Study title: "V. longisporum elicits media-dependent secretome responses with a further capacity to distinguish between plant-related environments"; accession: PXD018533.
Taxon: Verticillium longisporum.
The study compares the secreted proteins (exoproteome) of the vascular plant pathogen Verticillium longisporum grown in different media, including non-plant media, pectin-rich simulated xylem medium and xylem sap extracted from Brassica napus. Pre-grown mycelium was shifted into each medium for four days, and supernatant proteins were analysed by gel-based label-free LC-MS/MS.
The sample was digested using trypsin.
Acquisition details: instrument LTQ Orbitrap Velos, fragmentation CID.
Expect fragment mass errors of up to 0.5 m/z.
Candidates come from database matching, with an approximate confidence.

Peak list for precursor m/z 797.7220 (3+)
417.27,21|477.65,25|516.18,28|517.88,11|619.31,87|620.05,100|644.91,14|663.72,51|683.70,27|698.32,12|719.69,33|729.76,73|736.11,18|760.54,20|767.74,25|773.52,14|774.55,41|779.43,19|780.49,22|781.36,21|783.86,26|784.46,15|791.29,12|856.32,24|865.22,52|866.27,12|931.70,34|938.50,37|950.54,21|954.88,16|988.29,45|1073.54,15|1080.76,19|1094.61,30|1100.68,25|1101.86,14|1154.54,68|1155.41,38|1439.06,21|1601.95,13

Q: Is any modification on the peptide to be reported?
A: No, there is none to report.

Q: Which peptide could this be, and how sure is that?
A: GFPDISAHSLEPWYQFVNAGR (0.99)

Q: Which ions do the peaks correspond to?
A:
y5 516.18
y6 663.72
y7 791.29
y8^2+ 477.65
y10^2+ 619.31
y11^2+ 683.70
y13^2+ 783.86
y16^2+ 931.70
y19^3+ 729.76
b11 1154.54
b13^2+ 719.69
b15^2+ 865.22
b16^2+ 938.50
b19^2+ 1080.76
y7-18 773.52
y4 or b4 417.27
b15-18^2+ or b15-17^2+ 856.32
y17^2+ or b17^2+ 988.29
b11 iso1 1155.41

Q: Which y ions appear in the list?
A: y5, y6, y7, y8, y10, y11, y13, y16 and y19.

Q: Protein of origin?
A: Metal resistance protein YCF1 (BN1708_004429, A0A0G4M121), residues 361 to 381 (shared; other genes: 4).

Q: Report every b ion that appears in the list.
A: b11, b13, b15, b16 and b19.